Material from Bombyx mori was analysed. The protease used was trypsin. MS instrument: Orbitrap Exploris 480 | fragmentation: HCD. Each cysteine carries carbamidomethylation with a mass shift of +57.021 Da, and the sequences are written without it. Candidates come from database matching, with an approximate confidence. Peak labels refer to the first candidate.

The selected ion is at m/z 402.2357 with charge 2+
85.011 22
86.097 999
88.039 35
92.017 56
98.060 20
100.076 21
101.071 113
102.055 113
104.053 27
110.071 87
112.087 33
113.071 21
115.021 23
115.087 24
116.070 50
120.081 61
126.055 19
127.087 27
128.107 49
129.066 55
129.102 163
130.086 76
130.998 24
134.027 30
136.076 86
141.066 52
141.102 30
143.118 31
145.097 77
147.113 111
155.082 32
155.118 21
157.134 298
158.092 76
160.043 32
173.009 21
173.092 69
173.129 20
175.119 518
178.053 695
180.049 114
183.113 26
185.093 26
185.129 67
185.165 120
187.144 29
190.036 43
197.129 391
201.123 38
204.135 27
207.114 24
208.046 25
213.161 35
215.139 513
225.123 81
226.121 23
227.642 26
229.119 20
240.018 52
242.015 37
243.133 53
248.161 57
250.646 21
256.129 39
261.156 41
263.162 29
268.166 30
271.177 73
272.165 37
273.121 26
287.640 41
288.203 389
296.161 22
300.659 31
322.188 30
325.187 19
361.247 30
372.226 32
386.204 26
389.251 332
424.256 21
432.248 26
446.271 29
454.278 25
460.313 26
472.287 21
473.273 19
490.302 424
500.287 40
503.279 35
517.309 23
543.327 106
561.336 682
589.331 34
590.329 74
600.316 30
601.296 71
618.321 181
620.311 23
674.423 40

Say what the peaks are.
y1 = 175.12, y2 = 288.20, y3 = 389.25, y4 = 490.30, y5 = 561.34, y6 = 674.42, b2 = 243.13, y1-NH3 = 158.09, y2-NH3 = 271.18, y3-NH3 = 372.23, y4-H2O = 472.29, y4-NH3 = 473.27, y5-H2O = 543.33, y5-H2O++ = 272.17, b2-H2O = 225.12, b3-H2O = 296.16, a1 = 102.06, a2 = 215.14, int. AT-CO = 145.10, int. AT-H2O = 155.08, int. LA-CO = 157.13, int. AT = 173.09, int. LA = 185.13, imm. L/I = 86.10, imm. R-NH3 = 112.09

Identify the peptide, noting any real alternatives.
- ELATTLR (almost certain, 98%)